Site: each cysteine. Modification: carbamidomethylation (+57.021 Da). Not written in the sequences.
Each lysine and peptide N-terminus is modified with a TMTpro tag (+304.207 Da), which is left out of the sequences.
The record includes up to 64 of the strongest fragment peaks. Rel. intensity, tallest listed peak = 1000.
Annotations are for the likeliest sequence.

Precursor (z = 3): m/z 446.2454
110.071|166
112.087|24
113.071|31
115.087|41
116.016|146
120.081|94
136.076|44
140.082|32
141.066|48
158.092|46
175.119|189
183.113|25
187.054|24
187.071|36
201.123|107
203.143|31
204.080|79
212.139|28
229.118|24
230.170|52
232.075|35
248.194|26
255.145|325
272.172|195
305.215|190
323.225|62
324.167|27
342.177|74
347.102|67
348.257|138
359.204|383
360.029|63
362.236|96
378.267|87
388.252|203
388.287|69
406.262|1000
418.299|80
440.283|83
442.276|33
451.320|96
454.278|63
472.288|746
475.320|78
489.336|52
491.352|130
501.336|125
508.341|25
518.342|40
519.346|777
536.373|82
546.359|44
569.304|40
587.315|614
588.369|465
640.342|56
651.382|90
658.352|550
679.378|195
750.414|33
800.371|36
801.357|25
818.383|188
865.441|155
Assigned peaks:
175.12: y_1 +R
272.17: y_2 +P
359.20: y_3 +S
472.29: y_4 +L
587.32: y_5 +D
658.35: y_6 +A
818.38: y_7 +C
406.26: b_1 +T
519.35: b_2 +L
679.38: b_3 +C
750.41: b_4 +A
865.44: b_5 +D
158.09: y_1-NH3
255.15: y_2-NH3
342.18: y_3-NH3
454.28: y_4-H2O
569.30: y_5-H2O
640.34: y_6-H2O
800.37: y_7-H2O
801.36: y_7-NH3
501.34: b_2-H2O
378.27: a_1
491.35: a_2
651.38: a_3
183.11: internal LS-H2O
187.07: internal AD
201.12: internal LS
204.08: internal CA-CO
229.12: internal DL
232.08: internal CA
347.10: internal CAD
112.09: imm(R-NH3)
305.22: whole tag
Ranked matches:
- TLCADLSPR (confidence 99%)
Precursor error: +0.2 ppm
Backbone bonds with an ion: 8 of 8
From protein: Xaa-Pro aminopeptidase 1 (Xpnpep1, O54975)
Neutral mass: 1335.714 Da
Residues whose order the peaks leave open: none

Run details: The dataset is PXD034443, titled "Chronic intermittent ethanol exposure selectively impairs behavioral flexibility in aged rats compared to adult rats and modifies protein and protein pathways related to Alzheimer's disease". Sample organism: Rattus norvegicus. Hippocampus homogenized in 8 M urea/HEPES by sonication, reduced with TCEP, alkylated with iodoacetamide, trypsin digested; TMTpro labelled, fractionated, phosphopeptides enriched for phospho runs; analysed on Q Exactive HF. Recorded for this sample: material: hippocampus; time: young adult (8 weeks old at start); tmt mix: ethanol gavage and water gavage rats; fraction: 1. Digestion enzyme: trypsin. These spectra were measured on Q Exactive HF.